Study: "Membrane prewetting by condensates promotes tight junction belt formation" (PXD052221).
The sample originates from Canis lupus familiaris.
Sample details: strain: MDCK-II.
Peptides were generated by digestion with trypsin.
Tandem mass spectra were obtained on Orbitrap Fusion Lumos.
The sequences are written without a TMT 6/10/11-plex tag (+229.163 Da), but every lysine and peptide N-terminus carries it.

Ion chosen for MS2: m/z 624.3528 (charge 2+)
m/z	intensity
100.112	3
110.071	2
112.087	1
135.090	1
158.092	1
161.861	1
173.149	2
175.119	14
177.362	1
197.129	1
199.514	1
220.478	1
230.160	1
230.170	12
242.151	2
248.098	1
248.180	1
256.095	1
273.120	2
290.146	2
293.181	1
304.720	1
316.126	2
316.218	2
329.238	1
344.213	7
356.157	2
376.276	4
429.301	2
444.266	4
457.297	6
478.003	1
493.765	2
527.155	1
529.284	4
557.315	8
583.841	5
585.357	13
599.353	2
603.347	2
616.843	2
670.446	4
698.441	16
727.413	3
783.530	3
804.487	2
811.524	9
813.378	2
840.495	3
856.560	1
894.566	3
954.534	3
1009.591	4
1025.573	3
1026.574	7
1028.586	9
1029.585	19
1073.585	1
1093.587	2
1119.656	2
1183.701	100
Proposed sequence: NLQLLM(+15.99)DR (0.99)
Mods: oxidation on M6
Theoretical neutral mass: 1246.6906 Da
Mass error: +0.3 ppm
Intensity explained: 34%
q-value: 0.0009
Neutral mass: 1246.691 Da
Residues the ladder does not order: none
Peak annotations: 112.087: imm. R-NH3, 158.092: y1-NH3, 175.119: y1, 230.170: cleaved tag, 273.120: y2-NH3, 290.146: y2, 316.218: a1, 344.213: b1, 429.301: a2, 457.297: b2, 585.357: b3, 599.353: y5-CH4SO, 670.446: a4, 698.441: b4, 727.413: y6-CH4SO, 783.530: a5, 811.524: b5, 840.495: y7-CH4SO, 894.566: b6-CH4SO, 1009.591: b7-CH4SO, 1073.585: b7